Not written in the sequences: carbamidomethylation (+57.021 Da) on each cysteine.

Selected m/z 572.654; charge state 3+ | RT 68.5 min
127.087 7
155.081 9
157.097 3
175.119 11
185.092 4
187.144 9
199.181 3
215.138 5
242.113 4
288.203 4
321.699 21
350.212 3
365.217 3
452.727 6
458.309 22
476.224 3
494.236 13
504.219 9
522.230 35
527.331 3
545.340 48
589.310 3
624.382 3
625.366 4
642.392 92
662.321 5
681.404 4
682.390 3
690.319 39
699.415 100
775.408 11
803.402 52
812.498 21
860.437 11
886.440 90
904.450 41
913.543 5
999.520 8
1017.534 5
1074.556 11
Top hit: [-17.0265]-QSVSHPAITLGPSGLLR
Chance of being right: 99%
Other contenders: none
Mods: cyclisation to pyroglutamate on the N-terminus
Elemental formula: C76H126N22O23
Theoretical neutral mass: 1714.9366 Da
Explained intensity: 97%
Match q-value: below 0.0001
Organism: Sordaria macrospora
Order taken from the database: Q1-H5, P6-A7, G14-L15
Fragment ions: 127.087 [internal-GP-28], 155.081 [internal-GP], 157.097 [internal-PS-28], 175.119 [y1], 185.092 [internal-PS], 187.144 [internal-IT-28], 215.138 [internal-IT], 242.113 [internal-GPS], 288.203 [y2], 321.699 [y6^2], 350.212 [y7^2], 452.727 [b9^2], 458.309 [y4], 494.236 [a5], 504.219 [b5-18], 522.230 [b5], 527.331 [y5-18], 545.340 [y5], 624.382 [y6-18], 625.366 [y6-17], 642.392 [y6], 662.321 [a7], 681.404 [y7-18], 682.390 [y7-17], 690.319 [b7], 699.415 [y7], 775.408 [a8], 803.402 [b8], 812.498 [y8], 886.440 [b9-18], 904.450 [b9], 913.543 [y9], 999.520 [b10-18], 1017.534 [b10], 1074.556 [b11]

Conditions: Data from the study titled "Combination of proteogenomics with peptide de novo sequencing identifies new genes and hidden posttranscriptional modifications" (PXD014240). The sample was taken from Sordaria macrospora. Experimental condition: strain: R19027 (wild type); genotype: wild type; genome: PRJNA391581; material: mycelium; time: 7 days; medium: BMM liquid medium; method: trypsin digestion, pH 8. The digesting enzyme was trypsin.